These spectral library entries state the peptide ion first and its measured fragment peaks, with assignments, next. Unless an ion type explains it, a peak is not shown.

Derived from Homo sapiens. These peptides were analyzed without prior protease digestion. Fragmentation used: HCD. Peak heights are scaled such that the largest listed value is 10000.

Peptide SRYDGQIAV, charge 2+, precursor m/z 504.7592
<mz>118.086</mz><i>1543</i> y1
<mz>136.076</mz><i>1201</i> imm Y
<mz>189.123</mz><i>2134</i> y2
<mz>227.114</mz><i>405</i> b2-NH3
<mz>354.162</mz><i>712</i> b6²⁺
<mz>487.294</mz><i>490</i> y5
<mz>522.231</mz><i>1847</i> b4
<mz>579.257</mz><i>1488</i> b5
<mz>679.316</mz><i>3523</i> a6
<mz>707.311</mz><i>10000</i> b6
<mz>792.402</mz><i>3989</i> a7
<mz>820.399</mz><i>1426</i> b7
Confidence: secure, 99%

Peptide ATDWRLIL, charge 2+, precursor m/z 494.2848
<mz>112.087</mz><i>854</i> imm R-NH3
<mz>132.102</mz><i>2036</i> y1
<mz>145.097</mz><i>5630</i> a2
<mz>155.082</mz><i>1912</i> b2-H2O
<mz>159.092</mz><i>962</i> imm W
<mz>173.092</mz><i>2083</i> b2
<mz>458.218</mz><i>2913</i> DWR internal
<mz>514.378</mz><i>2064</i> y4
<mz>559.265</mz><i>2452</i> TDWR internal
<mz>569.360</mz><i>1072</i> WRLI internal
<mz>630.301</mz><i>3823</i> b5
<mz>700.452</mz><i>10000</i> y5
<mz>743.385</mz><i>1058</i> b6
<mz>815.472</mz><i>9575</i> y6
<mz>916.534</mz><i>1608</i> y7
Confidence: secure, 99%

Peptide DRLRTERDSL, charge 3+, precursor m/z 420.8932
<mz>132.102</mz><i>2362</i> y1
<mz>255.109</mz><i>2332</i> b2-NH3
<mz>272.136</mz><i>3867</i> b2
<mz>382.552</mz><i>2624</i> y9³⁺
<mz>386.207</mz><i>1817</i> b6²⁺
<mz>415.221</mz><i>1865</i> precursor-NH3³⁺
<mz>438.732</mz><i>2768</i> y7²⁺
<mz>455.747</mz><i>2263</i> b7-NH3²⁺
<mz>495.274</mz><i>3860</i> y8²⁺
<mz>513.259</mz><i>10000</i> b8-NH3²⁺
<mz>521.782</mz><i>2058</i> b8²⁺
<mz>619.304</mz><i>1877</i> y5
<mz>720.356</mz><i>1992</i> y6
Confidence: secure, 99%